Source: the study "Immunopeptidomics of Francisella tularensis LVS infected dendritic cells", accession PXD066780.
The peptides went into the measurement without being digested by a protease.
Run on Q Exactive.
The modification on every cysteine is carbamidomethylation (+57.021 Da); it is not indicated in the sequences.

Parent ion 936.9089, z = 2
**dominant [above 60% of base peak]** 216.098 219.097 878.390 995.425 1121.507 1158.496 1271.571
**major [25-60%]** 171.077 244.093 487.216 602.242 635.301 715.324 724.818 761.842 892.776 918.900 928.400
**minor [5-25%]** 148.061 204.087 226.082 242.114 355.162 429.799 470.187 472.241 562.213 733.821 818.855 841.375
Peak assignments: 148.06 -> y1, 219.10 -> y2, 995.43 -> y10, 1158.50 -> y11, 1271.57 -> y12, 244.09 -> b2, 487.22 -> b4, 602.24 -> b5, 715.32 -> b6, 878.39 -> b7, 1121.51 -> b9, 733.82 -> b13²⁺, 226.08 -> b2-H2O, 355.16 -> b3-NH3, 470.19 -> b4-NH3, 724.82 -> b13-H2O²⁺, 818.86 -> b15-H2O²⁺, 216.10 -> a2, 928.40 -> prec-NH3²⁺, 472.24 -> int KDDL
Candidates, best first:
  NEKDDLYKDSSGNTSAE, probability 99%
PTMs: none
Monoisotopic mass: 1871.8021 Da
Precursor mass error: +0.6 ppm
Backbone bonds with an ion: 9 of 16
Measured neutral mass: 1871.803 Da